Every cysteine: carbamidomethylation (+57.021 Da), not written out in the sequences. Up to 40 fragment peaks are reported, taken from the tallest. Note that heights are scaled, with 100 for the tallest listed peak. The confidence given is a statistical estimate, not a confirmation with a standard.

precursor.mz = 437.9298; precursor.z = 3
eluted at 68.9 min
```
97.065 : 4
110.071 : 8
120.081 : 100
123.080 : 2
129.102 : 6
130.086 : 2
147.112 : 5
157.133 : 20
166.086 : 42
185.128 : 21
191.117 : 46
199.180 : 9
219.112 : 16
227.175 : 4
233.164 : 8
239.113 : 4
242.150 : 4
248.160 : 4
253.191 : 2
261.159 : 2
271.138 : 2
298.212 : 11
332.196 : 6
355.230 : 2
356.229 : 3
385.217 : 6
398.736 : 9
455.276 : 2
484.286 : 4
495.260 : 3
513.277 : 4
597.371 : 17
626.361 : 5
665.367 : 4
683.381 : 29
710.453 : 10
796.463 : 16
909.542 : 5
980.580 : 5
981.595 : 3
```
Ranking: {"AFLALLGLQHTK": "confident"}
Molecular formula: C62H102N16O15 | Monoisotopic mass: 1310.7711 Da | Intensity explained: 80% | Species: Mus musculus
Peak assignments: imm(F) at 120.08, a2 at 191.12, y6 at 683.38, LA internal at 185.13, LA-CO internal at 157.13, b2 at 219.11, y7 at 796.46, LAL internal at 298.21, y7++ at 398.74, LL-CO internal at 199.18, FL-CO internal at 233.16, imm(H) at 110.07, y1-H2O at 129.10, b3 at 332.20, y3 at 385.22, y5 at 626.36, y8 at 909.54, y1 at 147.11, y9 at 980.58, LL internal at 227.18, y2 at 248.16, HT internal at 239.11, LQ internal at 242.15, y6-H2O at 665.37, y4 at 513.28, y4-H2O at 495.26, ALLG internal at 355.23, FL internal at 261.16, y8++ at 455.28, y1-NH3 at 130.09

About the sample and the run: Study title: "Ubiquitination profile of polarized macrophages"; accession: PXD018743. The biological material was derived from Mus musculus. Sample details: material: macrophages; treatment: lipopolysaccharide; extract: K-ε-GG ubiquitin remnant peptide enrichment. Peptides were produced with trypsin as the protease. Fragmentation by HCD; spectra measured on Q Exactive.